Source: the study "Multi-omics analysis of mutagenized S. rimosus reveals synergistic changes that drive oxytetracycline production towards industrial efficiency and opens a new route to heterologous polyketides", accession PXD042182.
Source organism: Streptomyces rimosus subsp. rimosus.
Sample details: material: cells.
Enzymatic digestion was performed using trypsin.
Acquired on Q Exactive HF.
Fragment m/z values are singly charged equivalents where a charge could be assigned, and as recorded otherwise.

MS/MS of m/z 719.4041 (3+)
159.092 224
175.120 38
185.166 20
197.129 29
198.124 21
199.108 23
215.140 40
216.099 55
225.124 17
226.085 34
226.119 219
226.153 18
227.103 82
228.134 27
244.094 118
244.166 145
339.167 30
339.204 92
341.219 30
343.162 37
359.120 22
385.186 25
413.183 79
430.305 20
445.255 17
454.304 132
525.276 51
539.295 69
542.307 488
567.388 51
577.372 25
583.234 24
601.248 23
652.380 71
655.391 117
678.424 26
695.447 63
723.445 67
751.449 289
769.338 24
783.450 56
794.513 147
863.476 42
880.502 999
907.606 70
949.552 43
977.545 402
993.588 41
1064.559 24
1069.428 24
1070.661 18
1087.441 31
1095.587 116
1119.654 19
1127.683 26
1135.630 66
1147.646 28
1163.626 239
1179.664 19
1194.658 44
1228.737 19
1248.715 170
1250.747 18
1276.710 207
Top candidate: AVRPDLVPEWLPQIPGAAAR (99%)
Mods: none
Chemical formula: C99H158N28O26
Bond coverage: 11 of 19
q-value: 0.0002
Protein match: D-lactate dehydrogenase (cytochrome) (SRIMR7_04535, A0ABY3YUR1)
Location: 710-729
Taxon: Streptomyces rimosus
Neutral mass: 2155.190 Da
Explained peaks: 159.092 imm(W); 175.120 y1; 197.129 internal VP; 198.124 internal PQ-CO; 199.108 internal PE-CO; 226.119 internal PQ; 227.103 internal PE; 339.204 internal LPQ; 413.183 internal PEW; 445.255 y5; 525.276 y6-NH3; 539.295 b5; 542.307 y6; 652.380 b6; 655.391 y7; 751.449 b7; 783.450 y8; 863.476 y9-NH3; 880.502 y9; 949.552 a9; 977.545 b9; 993.588 y10; 1135.630 a10; 1163.626 b10; 1179.664 y11; 1248.715 a11; 1276.710 b11